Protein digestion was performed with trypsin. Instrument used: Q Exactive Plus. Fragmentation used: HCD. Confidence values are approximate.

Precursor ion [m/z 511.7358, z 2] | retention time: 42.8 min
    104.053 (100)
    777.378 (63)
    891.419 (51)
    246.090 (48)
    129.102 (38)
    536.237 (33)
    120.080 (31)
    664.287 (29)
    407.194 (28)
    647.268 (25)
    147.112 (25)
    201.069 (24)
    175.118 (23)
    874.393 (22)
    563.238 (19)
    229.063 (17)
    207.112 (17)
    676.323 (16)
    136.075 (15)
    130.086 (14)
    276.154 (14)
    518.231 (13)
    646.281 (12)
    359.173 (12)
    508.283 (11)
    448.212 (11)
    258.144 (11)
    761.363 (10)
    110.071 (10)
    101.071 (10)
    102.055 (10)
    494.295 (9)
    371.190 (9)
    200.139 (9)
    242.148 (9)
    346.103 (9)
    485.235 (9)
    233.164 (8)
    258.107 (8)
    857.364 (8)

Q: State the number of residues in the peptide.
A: 8 residues in total.

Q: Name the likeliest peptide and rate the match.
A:
1. MNLQEMEK (very high, 99%)

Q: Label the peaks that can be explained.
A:
- 147.112: y1
- 276.154: y2
- 407.194: y3
- 536.237: y4
- 664.287: y5
- 777.378: y6
- 891.419: y7
- 246.090: b2
- 359.173: b3
- 129.102: y1-H2O
- 130.086: y1-NH3
- 258.144: y2-H2O
- 646.281: y5-H2O
- 647.268: y5-NH3
- 874.393: y7-NH3
- 229.063: b2-NH3
- 242.148: internal-LQ
- 258.107: internal-QE
- 371.190: internal-LQE
- 485.235: internal-NLQE
- 101.071: Q immonium
- 102.055: E immonium
- 104.053: M immonium

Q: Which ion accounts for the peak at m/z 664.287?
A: The ion observed at m/z 664.287 is y5. It represents the last 5 residues (QEMEK), charge 1+.

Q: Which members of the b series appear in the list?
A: b2 and b3.

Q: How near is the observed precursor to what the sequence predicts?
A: Since the calculated m/z is 511.7359, the error works out to -0.2 ppm.